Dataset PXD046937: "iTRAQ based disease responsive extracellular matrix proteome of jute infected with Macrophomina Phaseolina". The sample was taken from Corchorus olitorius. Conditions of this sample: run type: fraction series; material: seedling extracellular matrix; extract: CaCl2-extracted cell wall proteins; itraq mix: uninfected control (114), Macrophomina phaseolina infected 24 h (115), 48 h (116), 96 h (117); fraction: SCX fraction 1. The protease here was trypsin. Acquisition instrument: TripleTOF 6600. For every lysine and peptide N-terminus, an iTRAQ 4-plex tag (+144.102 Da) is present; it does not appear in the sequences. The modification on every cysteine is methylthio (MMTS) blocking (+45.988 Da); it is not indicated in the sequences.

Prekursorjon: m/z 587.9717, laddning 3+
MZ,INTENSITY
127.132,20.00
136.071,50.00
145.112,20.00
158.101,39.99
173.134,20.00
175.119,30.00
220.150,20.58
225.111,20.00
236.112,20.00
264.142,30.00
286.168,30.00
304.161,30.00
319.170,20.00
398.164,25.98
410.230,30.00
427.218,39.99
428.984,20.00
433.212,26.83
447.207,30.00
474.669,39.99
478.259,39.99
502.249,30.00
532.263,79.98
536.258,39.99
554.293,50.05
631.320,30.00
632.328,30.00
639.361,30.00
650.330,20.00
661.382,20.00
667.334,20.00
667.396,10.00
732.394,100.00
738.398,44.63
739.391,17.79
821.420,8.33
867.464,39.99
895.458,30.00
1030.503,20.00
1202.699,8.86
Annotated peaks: 175.119 (y1) | 304.161 (y2) | 433.212 (y3) | 532.263 (y4) | 732.394 (y6) | 895.458 (y7) | 410.230 (b2) | 738.398 (b6) | 1030.503 (b8) | 650.330 (b5-NH3)
Proposed sequence: QHGSLAEYTVVEER (prob. 0.99)
Modifications: only the fixed ones; Formula: C73[13C]3H120N21[15N]O26; Calculated monoisotopic mass: 1760.8815 Da; Precursor mass error: +6.7 ppm; Intensity explained: 33%; Precursor neutral mass: 1760.893 Da; Order taken from the database: Q1-H2, G3-A6, T9-V10